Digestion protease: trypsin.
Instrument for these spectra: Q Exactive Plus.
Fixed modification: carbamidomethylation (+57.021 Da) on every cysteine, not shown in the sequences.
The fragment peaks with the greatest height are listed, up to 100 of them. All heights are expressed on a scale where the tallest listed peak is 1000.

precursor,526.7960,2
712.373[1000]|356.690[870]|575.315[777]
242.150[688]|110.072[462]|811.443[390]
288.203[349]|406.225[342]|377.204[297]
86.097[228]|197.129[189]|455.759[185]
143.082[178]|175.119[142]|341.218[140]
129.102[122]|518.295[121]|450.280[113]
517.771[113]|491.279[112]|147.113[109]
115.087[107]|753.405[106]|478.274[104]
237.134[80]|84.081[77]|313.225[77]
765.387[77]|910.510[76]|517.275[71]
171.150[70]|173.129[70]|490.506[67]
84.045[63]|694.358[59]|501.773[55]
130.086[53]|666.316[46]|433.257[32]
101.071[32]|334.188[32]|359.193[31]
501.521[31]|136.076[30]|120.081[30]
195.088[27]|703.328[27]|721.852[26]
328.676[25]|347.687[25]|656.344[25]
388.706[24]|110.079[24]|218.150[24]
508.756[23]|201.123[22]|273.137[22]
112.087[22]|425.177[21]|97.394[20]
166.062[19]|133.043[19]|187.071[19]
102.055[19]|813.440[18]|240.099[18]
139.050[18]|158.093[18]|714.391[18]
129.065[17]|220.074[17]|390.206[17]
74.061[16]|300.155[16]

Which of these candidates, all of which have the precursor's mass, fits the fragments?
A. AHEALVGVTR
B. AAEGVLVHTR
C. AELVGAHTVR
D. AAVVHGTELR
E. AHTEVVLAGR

(D)
b and y ions matched in the spectrum: 2 for A, 5 for B, 3 for C, 16 for D and 2 for E.

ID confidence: confident
Fragment assignments: imm T at 74.061, imm E-H2O at 84.045, imm L/I at 86.097, imm E at 102.055, imm H at 110.072, imm R-NH3 at 112.087, a2 at 115.087, b2 at 143.082, y1-NH3 at 158.093, y1 at 175.119, int HG at 195.088, int VH at 237.134, b3 at 242.150, y2 at 288.203, a4 at 313.225, b4 at 341.218, y6-H2O 2+ at 347.687, y6 2+ at 356.690, y7 2+ at 406.225, int HGTE at 425.177, a5 at 450.280, y8 2+ at 455.759, b5 at 478.274, y9 2+ at 491.279, y4 at 518.295, y5 at 575.315, y6-H2O at 694.358, y6 at 712.373, b8 at 765.387, y7 at 811.443, y8 at 910.510